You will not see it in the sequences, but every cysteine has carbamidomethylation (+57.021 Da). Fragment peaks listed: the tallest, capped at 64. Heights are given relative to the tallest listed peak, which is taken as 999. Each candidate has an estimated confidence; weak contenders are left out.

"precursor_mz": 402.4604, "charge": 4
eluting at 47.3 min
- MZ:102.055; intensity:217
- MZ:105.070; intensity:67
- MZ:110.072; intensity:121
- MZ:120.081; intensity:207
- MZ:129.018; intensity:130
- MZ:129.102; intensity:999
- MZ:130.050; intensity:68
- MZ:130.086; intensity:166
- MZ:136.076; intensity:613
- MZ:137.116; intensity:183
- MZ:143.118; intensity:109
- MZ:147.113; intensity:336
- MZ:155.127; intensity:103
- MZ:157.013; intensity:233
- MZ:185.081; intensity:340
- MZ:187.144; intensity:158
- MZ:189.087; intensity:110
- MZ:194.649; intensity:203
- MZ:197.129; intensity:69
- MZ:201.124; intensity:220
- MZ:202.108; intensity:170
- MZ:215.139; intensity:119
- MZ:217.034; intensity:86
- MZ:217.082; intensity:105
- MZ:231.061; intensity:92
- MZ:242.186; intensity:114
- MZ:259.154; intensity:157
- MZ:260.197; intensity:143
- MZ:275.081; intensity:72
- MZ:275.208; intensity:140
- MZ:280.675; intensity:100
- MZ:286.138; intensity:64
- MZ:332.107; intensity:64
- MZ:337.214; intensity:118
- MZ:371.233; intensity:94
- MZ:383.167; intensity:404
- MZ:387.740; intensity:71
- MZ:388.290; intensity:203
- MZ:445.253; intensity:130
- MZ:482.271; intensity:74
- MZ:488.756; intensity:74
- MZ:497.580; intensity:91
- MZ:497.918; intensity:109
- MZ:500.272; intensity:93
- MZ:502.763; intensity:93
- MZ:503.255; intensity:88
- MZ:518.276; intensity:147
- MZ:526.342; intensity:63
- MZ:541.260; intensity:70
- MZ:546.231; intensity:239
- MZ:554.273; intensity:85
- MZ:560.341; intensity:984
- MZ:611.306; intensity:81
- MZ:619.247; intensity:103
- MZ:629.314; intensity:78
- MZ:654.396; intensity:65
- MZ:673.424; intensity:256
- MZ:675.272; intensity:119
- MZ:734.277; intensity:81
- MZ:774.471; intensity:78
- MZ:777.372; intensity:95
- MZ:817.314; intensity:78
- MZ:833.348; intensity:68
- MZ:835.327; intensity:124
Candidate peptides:
- VKCNTDDTIGDLKK: very strong
Modifications: only the fixed ones; Calculated monoisotopic mass: 1605.8032 Da; Error: +5.8 ppm; Explained intensity: 40%; Taxon: Homo sapiens; Neutral mass: 1605.812 Da
Ions assigned:
129.10 → y1-H2O
560.34 → y5
147.11 → y1
673.42 → y6
194.65 → y3++
388.29 → y3
130.09 → y1-NH3
275.21 → y2
445.25 → y8++
337.21 → y6++
280.68 → y5++
502.76 → y9++
503.26 → y13+++
774.47 → y7
387.74 → y7++
833.35 → b7
332.11 → internal TDD
286.14 → internal IGD

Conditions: Sample species: Homo sapiens. Recorded for this sample: material: prostate tissue, FFPE radical prostatectomy; extract: whole cell protein extract, FASP digest; method: super-SILAC spike-in, SAX fractionation, Q Exactive. Protease: trypsin. The spectra were recorded with HCD fragmentation.